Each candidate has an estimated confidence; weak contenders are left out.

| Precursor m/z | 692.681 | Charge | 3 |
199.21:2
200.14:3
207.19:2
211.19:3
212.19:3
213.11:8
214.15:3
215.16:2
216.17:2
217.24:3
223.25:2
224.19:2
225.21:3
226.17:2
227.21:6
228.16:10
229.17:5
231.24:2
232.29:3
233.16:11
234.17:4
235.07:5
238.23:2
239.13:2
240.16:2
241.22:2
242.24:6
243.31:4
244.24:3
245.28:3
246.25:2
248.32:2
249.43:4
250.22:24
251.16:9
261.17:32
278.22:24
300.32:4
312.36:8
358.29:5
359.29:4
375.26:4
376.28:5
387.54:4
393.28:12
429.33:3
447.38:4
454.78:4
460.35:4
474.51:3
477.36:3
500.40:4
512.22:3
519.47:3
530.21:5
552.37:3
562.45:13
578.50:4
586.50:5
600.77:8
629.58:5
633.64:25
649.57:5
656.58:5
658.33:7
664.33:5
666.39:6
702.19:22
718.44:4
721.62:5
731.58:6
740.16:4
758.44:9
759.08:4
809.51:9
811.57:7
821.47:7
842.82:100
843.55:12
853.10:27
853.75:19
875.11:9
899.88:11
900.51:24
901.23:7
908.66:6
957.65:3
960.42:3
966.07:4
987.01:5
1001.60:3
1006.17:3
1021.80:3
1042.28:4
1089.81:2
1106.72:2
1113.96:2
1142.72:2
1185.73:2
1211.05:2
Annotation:
- 702.19: y11^2
- 758.44: y12^2 +L
- 842.82: y14^2 +PA
- 562.45: y14^3
- 899.88: y15^2 +D
- 600.77: y15^3
- 278.22: b2 +NY
- 393.28: b3 +D
- 908.66: b8
- 261.17: b2-17
- 375.26: b3-18
- 250.22: a2
- 633.64: y10^2 or b11-18^2
Assignment: NYDPALHPFEVAREYVR
Reliability: 90%
Modified residues: none; Calculated monoisotopic mass: 2075.0225 Da; Matched intensity: 41%; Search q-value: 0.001; Taxon: Gallus gallus; Order not shown by the fragments: N1-Y2, P4-A5, H7-P8, F9-R17

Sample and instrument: Organism of origin: Gallus gallus. The study uses SILAC-based quantitative proteomics to characterise the protein composition of the mitotic chromosome scaffold in chicken cells. Heavy-labelled (Arg10/Lys8) and light samples are mixed and measured together, so each run holds several conditions. Digestion was done with trypsin. Instrument used: LTQ Orbitrap Velos. The fragment scans are low resolution (about ±0.5 m/z).